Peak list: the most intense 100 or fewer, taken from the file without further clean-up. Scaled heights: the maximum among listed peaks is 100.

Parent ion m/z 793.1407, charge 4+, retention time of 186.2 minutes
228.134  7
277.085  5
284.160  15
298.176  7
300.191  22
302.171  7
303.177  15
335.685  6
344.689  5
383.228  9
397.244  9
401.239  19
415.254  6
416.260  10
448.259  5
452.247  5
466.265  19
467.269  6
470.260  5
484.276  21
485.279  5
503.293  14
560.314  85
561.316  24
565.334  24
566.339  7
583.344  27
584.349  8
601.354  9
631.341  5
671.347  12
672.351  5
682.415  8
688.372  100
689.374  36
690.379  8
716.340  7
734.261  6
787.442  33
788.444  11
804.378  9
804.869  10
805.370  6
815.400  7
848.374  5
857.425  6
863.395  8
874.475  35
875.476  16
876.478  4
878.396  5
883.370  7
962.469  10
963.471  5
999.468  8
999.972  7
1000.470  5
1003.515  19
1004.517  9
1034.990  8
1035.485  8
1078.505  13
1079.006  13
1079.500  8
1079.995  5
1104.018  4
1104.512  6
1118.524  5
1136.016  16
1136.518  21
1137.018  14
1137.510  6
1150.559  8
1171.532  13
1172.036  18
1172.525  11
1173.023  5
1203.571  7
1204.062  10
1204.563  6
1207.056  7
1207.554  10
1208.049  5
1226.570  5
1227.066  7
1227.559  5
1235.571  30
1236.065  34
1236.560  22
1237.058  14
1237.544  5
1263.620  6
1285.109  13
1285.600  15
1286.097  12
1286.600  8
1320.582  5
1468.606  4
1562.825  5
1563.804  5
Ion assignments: int. VQ 228.134; int. M[Oxidation]E 277.085; int. TTV-H2O 284.160; b3 300.191; int. TTV 302.171; y2 303.177; y6-H2O(2+) 335.685; y6(2+) 344.689; b4-H2O 383.228; b4 401.239; int. VITT 415.254; y3 416.260; b5-H2O 484.276; y4-H2O 485.279; y4 503.293; y5 560.314; y5 isotope 561.316; b6-H2O 583.344; b6-H2O isotope 584.349; b6 601.354; y6-NH3 671.347; y6-NH3 isotope 672.351; b7-H2O 682.415; y6 688.372; y6 isotope 689.374; y6 2nd isotope 690.379; y7 787.442; y7 isotope 788.444; y15(2+) 804.378; y8 874.475; y8 isotope 875.476; y8 2nd isotope 876.478; y18(2+) 999.468; y18(2+) isotope 999.972; y18(2+) 2nd isotope 1000.470; y9 1003.515; y9 isotope 1004.517; y19(2+) 1034.990; y19(2+) isotope 1035.485; y20(2+) 1078.505; y20(2+) isotope 1079.006; y20(2+) 2nd isotope 1079.500; y20(2+) 3rd isotope 1079.995; y21-CH4SO(2+) 1104.018; y21-CH4SO(2+) isotope 1104.512; y21(2+) 1136.016; y21(2+) isotope 1136.518; y21(2+) 2nd isotope 1137.018; y21(2+) 3rd isotope 1137.510; y10 1150.559; y22(2+) 1171.532; y22(2+) isotope 1172.036; y24-CH4SO(2+) 1203.571; y24-CH4SO(2+) isotope 1204.062; y24-CH4SO(2+) 2nd isotope 1204.563; y23(2+) 1207.056; y23(2+) isotope 1207.554; y23(2+) 2nd isotope 1208.049; y24-H2O(2+) 1226.570; y24-H2O(2+) isotope 1227.066; y24-H2O(2+) 2nd isotope 1227.559; y24(2+) 1235.571; y24(2+) isotope 1236.065; y24(2+) 2nd isotope 1236.560; y24(2+) 3rd isotope 1237.058; y25(2+) 1285.109; y25(2+) isotope 1285.600; y25(2+) 2nd isotope 1286.097; y25(2+) 3rd isotope 1286.600; b16 1562.825
Peptide: SVITTVVGAADSASRFPSASDM[Oxidation]ESVQGSIQR (confident, 99%)
PTMs: oxidation on M22; Formula: C131H217N39O50S; Precursor error: -0.6 ppm; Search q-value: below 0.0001; Stretches of unproven order: S1-I3, T5-V6, S14-F16, P17-D21, Q30-R31

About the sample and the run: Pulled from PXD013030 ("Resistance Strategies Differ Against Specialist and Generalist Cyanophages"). Sample details: organism: Synechococcus; treatment: uninfected. Protein digestion was performed with trypsin. Acquisition: HCD on Q Exactive.